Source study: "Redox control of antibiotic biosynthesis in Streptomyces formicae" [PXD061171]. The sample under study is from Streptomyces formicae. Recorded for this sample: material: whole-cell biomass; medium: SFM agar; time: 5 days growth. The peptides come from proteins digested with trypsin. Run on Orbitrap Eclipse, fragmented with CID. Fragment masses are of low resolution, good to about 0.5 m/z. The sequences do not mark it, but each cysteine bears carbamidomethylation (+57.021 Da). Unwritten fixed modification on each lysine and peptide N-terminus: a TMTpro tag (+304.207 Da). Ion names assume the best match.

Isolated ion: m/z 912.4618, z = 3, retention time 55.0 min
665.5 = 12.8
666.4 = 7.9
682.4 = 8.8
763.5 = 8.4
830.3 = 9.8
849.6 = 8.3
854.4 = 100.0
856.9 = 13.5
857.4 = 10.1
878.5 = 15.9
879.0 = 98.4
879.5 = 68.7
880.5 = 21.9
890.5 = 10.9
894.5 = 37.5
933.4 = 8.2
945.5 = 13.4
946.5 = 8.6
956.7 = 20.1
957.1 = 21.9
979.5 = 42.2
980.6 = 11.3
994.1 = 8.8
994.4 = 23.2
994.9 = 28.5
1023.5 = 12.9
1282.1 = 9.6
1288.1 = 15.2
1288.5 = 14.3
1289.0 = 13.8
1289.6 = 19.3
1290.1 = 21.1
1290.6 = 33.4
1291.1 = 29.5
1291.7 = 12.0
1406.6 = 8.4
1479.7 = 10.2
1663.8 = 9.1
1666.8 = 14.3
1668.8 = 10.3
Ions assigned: 856.9: y13(2+), 879.0: b13(2+), 890.5: y6-H2O or b6-H2O, 979.5: y7, 980.6: y7 M+1, 1023.5: b7
Peptide candidates:
#1 STSEAQDEFEGRDAATGEVK, 0.60
#2 something else, 0.40
Measured neutral mass: 2734.364 Da